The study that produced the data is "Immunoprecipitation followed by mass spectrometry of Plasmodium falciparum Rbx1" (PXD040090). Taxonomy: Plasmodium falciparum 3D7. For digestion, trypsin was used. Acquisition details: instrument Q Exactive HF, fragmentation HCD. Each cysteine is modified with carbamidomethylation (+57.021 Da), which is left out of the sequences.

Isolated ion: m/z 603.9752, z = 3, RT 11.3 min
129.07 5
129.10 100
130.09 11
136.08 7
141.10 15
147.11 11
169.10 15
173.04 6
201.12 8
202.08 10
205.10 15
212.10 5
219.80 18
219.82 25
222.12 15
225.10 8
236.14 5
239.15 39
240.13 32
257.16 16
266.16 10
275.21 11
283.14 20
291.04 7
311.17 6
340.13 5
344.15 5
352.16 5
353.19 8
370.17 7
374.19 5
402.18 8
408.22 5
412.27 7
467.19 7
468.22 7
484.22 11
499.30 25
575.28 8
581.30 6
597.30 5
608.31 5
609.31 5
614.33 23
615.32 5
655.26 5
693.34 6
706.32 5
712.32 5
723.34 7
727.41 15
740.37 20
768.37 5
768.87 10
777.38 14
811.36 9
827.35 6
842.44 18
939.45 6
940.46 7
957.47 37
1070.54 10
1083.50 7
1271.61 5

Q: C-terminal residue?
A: Lysine [K].

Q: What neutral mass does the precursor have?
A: From (m/z − 1.00728) × 3 we get 1808.904 Da.

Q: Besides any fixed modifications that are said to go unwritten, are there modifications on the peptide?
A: No, nothing to report.

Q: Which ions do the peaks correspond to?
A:
m/z 147.11: y1
m/z 275.21: y2
m/z 412.27: y3
m/z 499.30: y4
m/z 614.33: y5
m/z 727.41: y6
m/z 842.44: y7
m/z 957.47: y8
m/z 1070.54: y9
m/z 1271.61: y11
m/z 693.34: y12++
m/z 777.38: y14++
m/z 257.16: b2
m/z 740.37: b7
m/z 1083.50: b10
m/z 768.37: b14++
m/z 129.10: y1-H2O
m/z 130.09: y1-NH3
m/z 597.30: y5-NH3
m/z 939.45: y8-H2O
m/z 768.87: y14-NH3++
m/z 239.15: b2-H2O
m/z 240.13: b2-NH3
m/z 169.10: b3-NH3++
m/z 408.22: b4-NH3
m/z 608.31: b6-H2O
m/z 609.31: b6-NH3
m/z 723.34: b7-NH3
m/z 202.08: int NS
m/z 225.10: int SH
m/z 266.16: int HK
m/z 283.14: int PAN
m/z 340.13: int DSH
m/z 344.15: int LDD
m/z 353.19: int SHK
m/z 370.17: int PANS
m/z 468.22: int DSHK
m/z 484.22: int PANSN

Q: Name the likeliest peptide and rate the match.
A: KQPANSNLDDIDSHKK
Confidence: 99%

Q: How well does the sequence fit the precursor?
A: Against the calculated m/z of 603.9745, the error is +1.1 ppm.